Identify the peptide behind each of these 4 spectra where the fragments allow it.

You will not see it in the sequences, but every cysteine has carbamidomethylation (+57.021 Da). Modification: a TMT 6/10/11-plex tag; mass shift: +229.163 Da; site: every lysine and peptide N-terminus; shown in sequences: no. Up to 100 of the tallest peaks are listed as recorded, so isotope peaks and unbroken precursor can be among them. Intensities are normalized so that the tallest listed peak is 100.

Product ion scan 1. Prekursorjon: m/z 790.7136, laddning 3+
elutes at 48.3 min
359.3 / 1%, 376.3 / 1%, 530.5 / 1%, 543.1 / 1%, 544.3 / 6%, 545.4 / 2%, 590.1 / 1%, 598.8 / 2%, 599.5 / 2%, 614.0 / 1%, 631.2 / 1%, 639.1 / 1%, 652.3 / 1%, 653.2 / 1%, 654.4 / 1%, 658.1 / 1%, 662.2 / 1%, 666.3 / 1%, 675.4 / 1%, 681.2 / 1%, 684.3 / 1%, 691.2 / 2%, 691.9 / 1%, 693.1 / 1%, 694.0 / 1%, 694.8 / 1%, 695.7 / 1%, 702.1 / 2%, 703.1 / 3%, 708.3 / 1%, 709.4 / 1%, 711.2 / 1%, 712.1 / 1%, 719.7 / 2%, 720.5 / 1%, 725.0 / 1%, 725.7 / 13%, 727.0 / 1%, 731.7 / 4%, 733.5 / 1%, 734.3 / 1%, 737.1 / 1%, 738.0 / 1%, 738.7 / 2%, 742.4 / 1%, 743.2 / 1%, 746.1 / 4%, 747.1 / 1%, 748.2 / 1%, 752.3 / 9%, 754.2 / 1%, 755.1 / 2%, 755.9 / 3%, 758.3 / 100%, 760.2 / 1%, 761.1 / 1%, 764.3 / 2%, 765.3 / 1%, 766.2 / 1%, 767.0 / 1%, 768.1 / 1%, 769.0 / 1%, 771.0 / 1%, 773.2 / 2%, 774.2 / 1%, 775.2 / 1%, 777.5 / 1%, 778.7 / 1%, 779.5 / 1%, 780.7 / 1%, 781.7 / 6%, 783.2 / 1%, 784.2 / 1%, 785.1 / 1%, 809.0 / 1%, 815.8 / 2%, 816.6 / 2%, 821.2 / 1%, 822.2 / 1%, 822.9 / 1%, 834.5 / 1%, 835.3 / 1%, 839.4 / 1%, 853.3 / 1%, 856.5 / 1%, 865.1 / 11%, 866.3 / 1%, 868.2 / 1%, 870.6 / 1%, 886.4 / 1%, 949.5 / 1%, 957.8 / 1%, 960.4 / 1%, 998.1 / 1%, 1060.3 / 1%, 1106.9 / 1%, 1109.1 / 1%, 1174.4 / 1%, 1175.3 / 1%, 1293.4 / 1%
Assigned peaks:
ion	m/z
y3	544.3
b10^2	598.8
y5-H2O	764.3
b13-H3PO4^2	746.1
b14-H3PO4^2	781.7
b15-H3PO4^2	865.1
prec-H3PO4^3	758.3
y3 iso1	545.4
y5-H2O iso1	765.3
Likeliest peptide: ENSAAPSPGRPQS(+79.97)AS(+79.97)PAK
Confidence: favoured
Other contenders: ENSAAPS(+79.97)PGRPQSAS(+79.97)PAK, outside chance

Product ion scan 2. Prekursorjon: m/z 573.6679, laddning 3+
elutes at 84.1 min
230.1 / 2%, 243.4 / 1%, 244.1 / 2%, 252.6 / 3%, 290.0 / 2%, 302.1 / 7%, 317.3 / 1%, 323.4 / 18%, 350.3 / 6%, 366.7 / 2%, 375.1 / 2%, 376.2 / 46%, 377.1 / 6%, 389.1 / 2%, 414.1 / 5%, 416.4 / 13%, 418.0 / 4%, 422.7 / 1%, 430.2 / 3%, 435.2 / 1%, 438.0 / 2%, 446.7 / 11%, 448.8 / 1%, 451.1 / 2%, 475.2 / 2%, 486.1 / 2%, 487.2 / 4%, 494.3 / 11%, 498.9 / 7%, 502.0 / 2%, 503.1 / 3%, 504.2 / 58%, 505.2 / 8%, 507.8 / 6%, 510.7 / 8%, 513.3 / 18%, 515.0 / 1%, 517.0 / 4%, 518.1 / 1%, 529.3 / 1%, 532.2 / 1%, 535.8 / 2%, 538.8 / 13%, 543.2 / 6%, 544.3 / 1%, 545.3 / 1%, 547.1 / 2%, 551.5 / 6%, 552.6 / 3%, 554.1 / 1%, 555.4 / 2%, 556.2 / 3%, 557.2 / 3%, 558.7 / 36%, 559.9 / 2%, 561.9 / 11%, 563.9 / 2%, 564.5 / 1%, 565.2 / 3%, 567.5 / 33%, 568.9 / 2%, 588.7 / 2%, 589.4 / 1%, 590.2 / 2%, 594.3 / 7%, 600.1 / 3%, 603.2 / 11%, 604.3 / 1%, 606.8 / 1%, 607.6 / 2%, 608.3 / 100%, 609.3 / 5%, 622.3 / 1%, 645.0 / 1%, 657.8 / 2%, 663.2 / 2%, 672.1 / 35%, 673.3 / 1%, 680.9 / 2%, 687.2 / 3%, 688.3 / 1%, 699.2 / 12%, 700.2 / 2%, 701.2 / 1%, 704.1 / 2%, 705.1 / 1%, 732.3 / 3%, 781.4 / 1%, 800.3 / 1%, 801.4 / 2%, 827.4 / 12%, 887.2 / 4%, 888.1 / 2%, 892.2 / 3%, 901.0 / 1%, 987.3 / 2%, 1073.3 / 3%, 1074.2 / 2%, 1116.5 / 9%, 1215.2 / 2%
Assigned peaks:
ion	m/z
y1	376.2
y2	504.2
y2^2	252.6
y3	603.2
y3^2	302.1
y4	732.3
y4^2	366.7
y5^2	446.7
y6^2	510.7
b2	430.2
b3	543.2
b5	699.2
b5^2	350.3
b6	827.4
b7^2	494.3
b8	1116.5
b8^2	558.7
b9^2	608.3
b10^2	672.1
prec-H2O^3	567.5
y1 iso1	377.1
y2 iso1	505.2
b3 iso1	544.3
y3 iso1	604.3
b5 iso1	700.2
Likeliest peptide: SILGVQCEVQK
Confidence: secure

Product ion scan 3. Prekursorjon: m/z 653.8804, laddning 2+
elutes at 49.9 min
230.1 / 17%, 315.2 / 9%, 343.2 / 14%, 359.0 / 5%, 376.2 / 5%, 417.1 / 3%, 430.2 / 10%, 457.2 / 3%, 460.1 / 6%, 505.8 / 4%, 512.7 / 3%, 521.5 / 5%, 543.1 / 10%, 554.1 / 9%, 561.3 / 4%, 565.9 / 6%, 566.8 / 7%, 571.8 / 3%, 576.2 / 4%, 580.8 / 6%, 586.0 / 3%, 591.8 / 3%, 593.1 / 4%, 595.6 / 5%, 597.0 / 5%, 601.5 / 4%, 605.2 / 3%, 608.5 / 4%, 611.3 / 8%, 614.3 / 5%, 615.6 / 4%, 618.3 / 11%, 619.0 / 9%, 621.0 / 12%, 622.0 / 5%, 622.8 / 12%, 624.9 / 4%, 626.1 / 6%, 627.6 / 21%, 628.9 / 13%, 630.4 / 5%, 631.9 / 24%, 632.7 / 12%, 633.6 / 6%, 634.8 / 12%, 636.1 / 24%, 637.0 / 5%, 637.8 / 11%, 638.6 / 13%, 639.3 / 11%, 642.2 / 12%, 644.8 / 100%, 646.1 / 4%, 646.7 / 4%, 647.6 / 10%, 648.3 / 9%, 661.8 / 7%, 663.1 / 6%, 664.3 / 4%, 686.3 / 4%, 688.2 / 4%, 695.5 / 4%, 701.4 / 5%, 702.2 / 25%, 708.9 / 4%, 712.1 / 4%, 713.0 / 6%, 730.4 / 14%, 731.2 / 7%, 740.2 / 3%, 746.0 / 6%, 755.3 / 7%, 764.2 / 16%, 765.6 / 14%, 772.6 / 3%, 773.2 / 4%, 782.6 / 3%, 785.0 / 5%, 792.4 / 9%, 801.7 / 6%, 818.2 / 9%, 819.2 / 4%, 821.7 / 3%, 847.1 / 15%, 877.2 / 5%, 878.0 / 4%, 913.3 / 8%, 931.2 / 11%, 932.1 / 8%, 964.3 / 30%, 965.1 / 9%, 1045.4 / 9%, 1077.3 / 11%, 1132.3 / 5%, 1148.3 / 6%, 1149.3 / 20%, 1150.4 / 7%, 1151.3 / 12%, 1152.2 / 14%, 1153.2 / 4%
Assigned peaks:
ion	m/z
y3	376.2
y5	576.2
y7	764.2
y9	964.3
b1	343.2
b2	430.2
b3	543.1
b6	818.2
b8	1045.4
a1	315.2
prec-H2O^2	644.8
b6 iso1	819.2
y9 iso1	965.1
Likeliest peptide: LSLTSSLNSR
Confidence: secure

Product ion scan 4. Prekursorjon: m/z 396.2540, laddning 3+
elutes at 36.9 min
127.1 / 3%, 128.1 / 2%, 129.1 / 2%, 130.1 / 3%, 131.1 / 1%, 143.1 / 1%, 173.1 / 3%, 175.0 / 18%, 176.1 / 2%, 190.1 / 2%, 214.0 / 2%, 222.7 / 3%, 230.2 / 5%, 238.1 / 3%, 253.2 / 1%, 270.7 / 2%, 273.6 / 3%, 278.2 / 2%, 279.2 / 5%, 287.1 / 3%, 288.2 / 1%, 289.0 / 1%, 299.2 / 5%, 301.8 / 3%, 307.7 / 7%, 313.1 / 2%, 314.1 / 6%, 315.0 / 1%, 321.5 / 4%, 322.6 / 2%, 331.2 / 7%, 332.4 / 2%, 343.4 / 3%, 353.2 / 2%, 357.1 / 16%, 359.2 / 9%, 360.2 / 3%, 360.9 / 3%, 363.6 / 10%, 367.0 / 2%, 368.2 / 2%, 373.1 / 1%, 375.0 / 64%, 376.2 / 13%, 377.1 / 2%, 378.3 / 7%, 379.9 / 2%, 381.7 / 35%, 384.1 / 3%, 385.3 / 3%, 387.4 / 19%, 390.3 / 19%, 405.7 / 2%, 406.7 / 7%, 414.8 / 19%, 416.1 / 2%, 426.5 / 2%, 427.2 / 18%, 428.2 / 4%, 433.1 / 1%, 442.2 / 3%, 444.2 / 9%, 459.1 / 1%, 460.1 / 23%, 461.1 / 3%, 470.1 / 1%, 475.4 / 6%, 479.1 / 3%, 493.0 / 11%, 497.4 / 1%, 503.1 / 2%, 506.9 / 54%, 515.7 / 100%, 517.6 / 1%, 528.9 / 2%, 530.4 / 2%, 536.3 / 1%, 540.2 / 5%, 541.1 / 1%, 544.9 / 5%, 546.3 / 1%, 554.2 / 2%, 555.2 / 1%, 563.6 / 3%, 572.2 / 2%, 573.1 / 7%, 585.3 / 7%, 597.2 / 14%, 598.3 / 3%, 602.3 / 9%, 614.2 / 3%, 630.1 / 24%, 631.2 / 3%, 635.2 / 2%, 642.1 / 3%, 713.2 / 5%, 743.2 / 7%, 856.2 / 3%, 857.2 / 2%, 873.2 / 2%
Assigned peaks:
ion	m/z
y1	175.0
y3	444.2
y4^2	279.2
y5	614.2
y7^2	414.8
b1	359.2
b2	460.1
b3	573.1
b4	630.1
b5	743.2
b7^2	506.9
y3-NH3	427.2
y5-NH3	597.2
b2-H2O	442.2
prec-H2O^3	390.3
y3-NH3 iso1	428.2
b2 iso1	461.1
y5-NH3 iso1	598.3
b4 iso1	631.2
Likeliest peptide: ETLGLLRR
Confidence: secure

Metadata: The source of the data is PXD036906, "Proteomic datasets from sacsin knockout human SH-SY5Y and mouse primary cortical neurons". The sample derives from Mus musculus. Lysates acetone precipitated, reduced, alkylated, trypsin digested, TMT labelled and mixed, high pH reversed-phase fractionated into 24 concatenated fractions; nanoLC C18 on Orbitrap Fusion Lumos in SPS-MS3 mode. The protease here was trypsin. Which fragmentation method? CID. Fragment masses are of low resolution, good to about 0.5 m/z.